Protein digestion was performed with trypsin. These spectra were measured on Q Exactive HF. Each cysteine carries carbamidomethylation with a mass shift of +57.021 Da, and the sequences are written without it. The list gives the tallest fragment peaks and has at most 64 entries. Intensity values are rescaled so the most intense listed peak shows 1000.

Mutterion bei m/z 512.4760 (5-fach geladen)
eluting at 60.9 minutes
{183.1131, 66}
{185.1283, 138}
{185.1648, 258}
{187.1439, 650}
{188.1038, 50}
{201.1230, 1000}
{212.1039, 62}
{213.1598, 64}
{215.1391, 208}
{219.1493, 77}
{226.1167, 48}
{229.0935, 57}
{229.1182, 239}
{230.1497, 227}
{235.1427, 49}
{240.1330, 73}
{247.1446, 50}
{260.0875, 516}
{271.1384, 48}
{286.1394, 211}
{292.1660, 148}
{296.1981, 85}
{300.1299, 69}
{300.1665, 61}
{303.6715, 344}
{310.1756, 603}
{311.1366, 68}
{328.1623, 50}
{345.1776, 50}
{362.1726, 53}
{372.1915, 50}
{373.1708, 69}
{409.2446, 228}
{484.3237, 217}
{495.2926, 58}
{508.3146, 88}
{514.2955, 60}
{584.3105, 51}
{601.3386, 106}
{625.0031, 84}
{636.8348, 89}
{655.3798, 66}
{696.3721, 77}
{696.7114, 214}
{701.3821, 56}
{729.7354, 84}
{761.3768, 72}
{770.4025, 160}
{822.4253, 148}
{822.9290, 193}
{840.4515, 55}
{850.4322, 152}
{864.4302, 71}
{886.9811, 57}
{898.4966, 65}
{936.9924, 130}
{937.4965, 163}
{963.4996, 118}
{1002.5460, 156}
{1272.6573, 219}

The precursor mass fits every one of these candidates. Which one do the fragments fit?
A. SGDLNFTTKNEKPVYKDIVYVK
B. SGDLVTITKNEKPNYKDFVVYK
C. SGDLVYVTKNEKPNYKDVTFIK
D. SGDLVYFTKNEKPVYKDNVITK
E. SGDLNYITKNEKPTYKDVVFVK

Answer: B (SGDLVTITKNEKPNYKDFVVYK). Matching the b and y ions to the spectrum gives 5 for A, 14 for B, 5 for C, 4 for D and 4 for E.

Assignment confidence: very strong
What each peak is: b3 at 260.0875, internal-GDL at 286.1394, y2-H2O at 292.1660, y2 at 310.1756, a4 at 345.1776, internal-DFV at 362.1726, b4 at 373.1708, y3 at 409.2446, y4 at 508.3146, y15+++ at 625.0031, y10++ at 636.8348, y5 at 655.3798, y17+++ at 696.3721, y6 at 770.4025, y13++ at 822.4253, y13++ M+1 at 822.9290, y7 at 898.4966, y15++ at 936.9924, y15++ M+1 at 937.4965, y10 at 1272.6573